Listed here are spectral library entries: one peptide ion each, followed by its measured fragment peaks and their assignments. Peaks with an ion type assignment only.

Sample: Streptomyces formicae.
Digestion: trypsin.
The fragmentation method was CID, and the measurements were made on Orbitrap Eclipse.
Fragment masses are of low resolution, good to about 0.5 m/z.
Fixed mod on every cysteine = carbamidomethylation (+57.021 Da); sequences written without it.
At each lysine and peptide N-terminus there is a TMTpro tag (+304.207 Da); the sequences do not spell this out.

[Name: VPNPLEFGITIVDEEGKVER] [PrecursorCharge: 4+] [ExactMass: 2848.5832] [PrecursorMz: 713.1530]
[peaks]
789.92;100 <y11^2>
739.39;47 <y10^2>
615.37;47 <b3>
686.87;45 <b10^2>
875.45;45 <y13^2>
1013.48;38 <y15^2>
948.46;37 <y14^2>
846.42;20 <y12^2>
793.31;19 <b12^2>
616.38;16 <b3+i>
404.29;16 <b1>
575.78;15 <y7^2>
446.83;14 <y5^2>
954.54;13 <b6>
937.46;12 <b6-NH3>
511.32;11 <y6^2>
816.39;10 <y19^3>
//
Match probability: 99%

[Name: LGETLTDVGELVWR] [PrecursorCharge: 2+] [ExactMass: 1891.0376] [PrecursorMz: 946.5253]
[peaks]
858.45;100 <y7>
1034.60;78 <b7>
1288.58;69 <y11>
1474.73;68 <y13>
418.27;30 <b1>
937.38;24 <parent-H2O^2>
604.35;24 <b3>
1133.63;18 <b8>
1074.47;18 <y9>
1319.61;17 <b10>
759.38;17 <y6>
818.42;17 <b5>
1432.80;17 <b11>
//
Match probability: 99%